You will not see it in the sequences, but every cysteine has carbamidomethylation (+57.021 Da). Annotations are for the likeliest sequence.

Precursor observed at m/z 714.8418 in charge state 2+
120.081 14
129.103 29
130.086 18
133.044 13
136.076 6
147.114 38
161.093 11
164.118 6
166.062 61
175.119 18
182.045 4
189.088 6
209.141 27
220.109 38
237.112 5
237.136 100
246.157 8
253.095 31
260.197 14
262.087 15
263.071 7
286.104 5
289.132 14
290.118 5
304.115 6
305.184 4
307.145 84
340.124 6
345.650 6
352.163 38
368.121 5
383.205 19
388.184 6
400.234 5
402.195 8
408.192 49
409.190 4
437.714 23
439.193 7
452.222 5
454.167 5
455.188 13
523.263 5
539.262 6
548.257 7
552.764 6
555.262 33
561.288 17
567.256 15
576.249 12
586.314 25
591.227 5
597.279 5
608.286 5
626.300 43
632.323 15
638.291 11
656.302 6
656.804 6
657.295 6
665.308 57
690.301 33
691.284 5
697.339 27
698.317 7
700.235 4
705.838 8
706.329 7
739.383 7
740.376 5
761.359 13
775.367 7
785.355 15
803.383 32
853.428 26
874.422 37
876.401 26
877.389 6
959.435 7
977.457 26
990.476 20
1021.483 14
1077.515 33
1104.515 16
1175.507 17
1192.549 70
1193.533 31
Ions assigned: y1 +K 147.114, y2 +C 307.145, y3 +T 408.192, y4 +F 555.262, y5 +A 626.300, y6 +I 739.383, y7 +N 853.428, y8 +H 990.476, y9 +S 1077.515, y9++ 539.262, y10 +D 1192.549, y11++ +H 665.308, b2 +VH 237.136, b3 +D 352.163, b4 +S 439.193, b5 +H 576.249, b6 +N 690.301, b6++ 345.650, b7 +I 803.383, b7++ 402.195, b8 +A 874.422, b8++ 437.714, b9 +F 1021.483, y1-H2O 129.103, y1-NH3 130.086, y2-H2O 289.132, y2-NH3 290.118, y5-H2O 608.286, y10-NH3 1175.507, y11-H2O++ 656.302, b10-H2O 1104.515, b10-H2O++ 552.764, a2 209.141, a5 548.257, precursor-H2O++ 705.838, precursor-NH3++ 706.329, internal-HD 253.095, internal-TC 262.087, internal-HDS 340.124, internal-DSHN 454.167, imm F 120.081, imm C(cam) 133.044, y11-H2O++ 13C 656.804
Top candidate: VHDSHNIAFTCK - 0.99
Modified residues: only the fixed ones | Theoretical neutral mass: 1427.6616 Da | Bond coverage: 11 of 11 | Precursor neutral mass: 1427.669 Da

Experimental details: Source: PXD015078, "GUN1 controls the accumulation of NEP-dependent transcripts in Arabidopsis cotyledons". The sample was sourced from Arabidopsis thaliana. Recorded for this sample: strain: Col-0; genotype: wild type; material: seedlings (cotyledons); treatment: lincomycin; time: 6 days after sowing; extract: soluble protein fraction. The peptides result from digestion with trypsin. Measured on Q Exactive.